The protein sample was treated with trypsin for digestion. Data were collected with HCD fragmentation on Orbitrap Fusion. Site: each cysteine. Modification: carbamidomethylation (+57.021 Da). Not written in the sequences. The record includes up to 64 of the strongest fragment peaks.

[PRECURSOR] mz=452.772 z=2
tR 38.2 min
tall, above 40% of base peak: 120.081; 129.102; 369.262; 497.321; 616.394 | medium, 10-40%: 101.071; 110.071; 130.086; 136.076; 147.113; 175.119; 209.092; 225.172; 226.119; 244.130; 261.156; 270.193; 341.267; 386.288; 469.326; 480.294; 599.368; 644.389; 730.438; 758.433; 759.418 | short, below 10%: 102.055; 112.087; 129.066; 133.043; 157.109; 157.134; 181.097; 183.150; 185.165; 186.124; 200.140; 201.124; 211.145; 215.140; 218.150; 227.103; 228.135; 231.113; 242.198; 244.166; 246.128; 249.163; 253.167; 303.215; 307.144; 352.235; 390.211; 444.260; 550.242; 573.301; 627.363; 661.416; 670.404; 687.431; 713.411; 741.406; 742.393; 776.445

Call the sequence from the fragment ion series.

The precursor ion at m/z 452.772 carries charge 2+, so its neutral mass is 903.529 Da.

The b series is read from the N-terminus and starts from a proton (1.007):
b2 270.193: +269.186 = a gap that fits L/I + R (order open)
b3 369.262: +99.069 = V
b4 497.321: +128.059 = Q
b5 644.389: +147.068 = F
b6 758.433: +114.044 = N
The whole peptide (MH+ - H2O) lies 128.09 above the last b ion, matching K

Combined: {269.186}VQFNK. These steps give only the mass of each gap.

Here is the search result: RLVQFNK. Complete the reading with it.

RL weighs 269.185, for the gap of 269.186.
The whole peptide comes to 903.529 Da, against 903.529 measured.

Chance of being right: 99%
Fragment ions: 101.071 imm Q | 112.087 imm R-NH3 | 120.081 imm F | 129.102 y1-H2O | 130.086 y1-NH3 | 147.113 y1 | 242.198 a2 | 244.130 y2-NH3 | 249.163 b4(2+) | 253.167 b2-NH3 | 261.156 y2 | 270.193 b2 | 341.267 a3 | 352.235 b3-NH3 | 369.262 b3 | 444.260 precursor-NH3(2+) | 469.326 a4 | 480.294 b4-NH3 | 497.321 b4 | 616.394 a5 | 627.363 b5-NH3 | 644.389 b5 | 730.438 a6 | 741.406 b6-NH3 | 758.433 b6